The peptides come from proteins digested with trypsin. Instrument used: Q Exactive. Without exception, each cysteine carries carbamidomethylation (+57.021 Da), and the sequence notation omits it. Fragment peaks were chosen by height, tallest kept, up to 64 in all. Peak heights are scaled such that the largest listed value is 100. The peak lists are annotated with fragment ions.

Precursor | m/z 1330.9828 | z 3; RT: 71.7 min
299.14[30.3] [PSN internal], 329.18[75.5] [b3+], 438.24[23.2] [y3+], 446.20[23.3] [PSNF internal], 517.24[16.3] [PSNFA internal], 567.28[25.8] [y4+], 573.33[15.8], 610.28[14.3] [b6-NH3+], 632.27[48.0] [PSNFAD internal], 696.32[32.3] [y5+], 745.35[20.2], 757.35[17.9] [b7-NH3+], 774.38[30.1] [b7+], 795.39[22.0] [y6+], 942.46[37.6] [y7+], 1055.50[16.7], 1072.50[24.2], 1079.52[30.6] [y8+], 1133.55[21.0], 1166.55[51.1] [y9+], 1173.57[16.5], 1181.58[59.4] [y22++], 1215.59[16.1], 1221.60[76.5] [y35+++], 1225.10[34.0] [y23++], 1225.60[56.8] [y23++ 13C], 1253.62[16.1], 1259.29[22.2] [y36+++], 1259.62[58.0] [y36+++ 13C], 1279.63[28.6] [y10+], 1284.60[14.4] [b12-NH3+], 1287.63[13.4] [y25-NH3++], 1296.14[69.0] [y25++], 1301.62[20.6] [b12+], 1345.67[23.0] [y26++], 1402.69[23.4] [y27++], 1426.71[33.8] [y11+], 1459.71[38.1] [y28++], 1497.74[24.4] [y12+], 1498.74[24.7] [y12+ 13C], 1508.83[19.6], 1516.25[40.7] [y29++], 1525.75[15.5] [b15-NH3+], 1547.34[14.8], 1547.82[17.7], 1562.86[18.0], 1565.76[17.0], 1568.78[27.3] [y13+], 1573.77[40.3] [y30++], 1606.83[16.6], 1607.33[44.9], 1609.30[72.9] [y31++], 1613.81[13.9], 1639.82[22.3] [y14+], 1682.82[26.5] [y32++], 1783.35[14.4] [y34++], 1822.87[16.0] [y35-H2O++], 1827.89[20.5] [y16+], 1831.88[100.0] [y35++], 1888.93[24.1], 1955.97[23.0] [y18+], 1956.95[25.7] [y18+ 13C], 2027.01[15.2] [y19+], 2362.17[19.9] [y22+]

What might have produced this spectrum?
SQLPSNFADLNNVAASPHTAGASTAAAFLSHFVEEYQK, probability 99%